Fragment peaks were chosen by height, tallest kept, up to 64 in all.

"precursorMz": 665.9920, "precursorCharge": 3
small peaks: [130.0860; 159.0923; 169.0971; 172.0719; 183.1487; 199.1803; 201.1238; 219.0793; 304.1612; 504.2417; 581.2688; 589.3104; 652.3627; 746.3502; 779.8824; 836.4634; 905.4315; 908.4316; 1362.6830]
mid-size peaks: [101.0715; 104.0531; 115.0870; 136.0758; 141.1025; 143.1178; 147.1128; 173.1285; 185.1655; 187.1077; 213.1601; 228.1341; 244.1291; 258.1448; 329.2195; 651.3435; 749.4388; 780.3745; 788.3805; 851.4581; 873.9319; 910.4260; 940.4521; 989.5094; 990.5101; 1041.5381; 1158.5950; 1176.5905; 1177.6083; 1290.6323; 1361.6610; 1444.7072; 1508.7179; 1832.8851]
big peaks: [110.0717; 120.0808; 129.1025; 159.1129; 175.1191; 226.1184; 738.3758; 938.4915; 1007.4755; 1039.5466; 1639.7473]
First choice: VSGLM[+15.9949]MANHTSISSLFER
Confidence: about even, 50%
Lower-ranked matches: VSGLMM[+15.9949]ANHTSISSLFER (about even, 45%)
Positional isomers that this scan does not fully resolve.
From protein: Tubulin gamma-1 chain (TUBG1, P23258); Species: Homo sapiens; Neutral mass: 1994.954 Da
What each peak is for the first candidate:
m/z 104.05: immonium M
m/z 110.07: immonium H
m/z 120.08: immonium F
m/z 159.11: a(2)
m/z 169.10: b(2)-H2O
m/z 173.13: SI-CO internal
m/z 175.12: y(1)
m/z 187.11: b(2)
m/z 201.12: SI internal
m/z 226.12: y(3)^2
m/z 244.13: b(3)
m/z 258.14: SGL internal
m/z 304.16: y(2)
m/z 504.24: b(5)
m/z 651.34: y(5)
m/z 738.38: y(6)
m/z 851.46: y(7)
m/z 905.43: y(16)^2
m/z 938.49: y(8)
m/z 1039.55: y(9)
m/z 1158.60: y(10)-H2O
m/z 1176.59: y(10)
m/z 1290.63: y(11)
m/z 1361.66: y(12)
m/z 1639.75: y(14)
m/z 1832.89: y(17)-CH4SO

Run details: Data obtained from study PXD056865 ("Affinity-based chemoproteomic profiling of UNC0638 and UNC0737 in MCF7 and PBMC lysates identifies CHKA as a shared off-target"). Derived from Homo sapiens. Recorded for this sample: strain: MCF7; material: whole cell lysate; extract: affinity pull-down on immobilised UNC0965 (biotinylated UNC0638). The protease here was trypsin. Tandem mass spectra were obtained on Q Exactive. Fragment peaks have been charge-reduced to 1+ wherever their charge could be determined.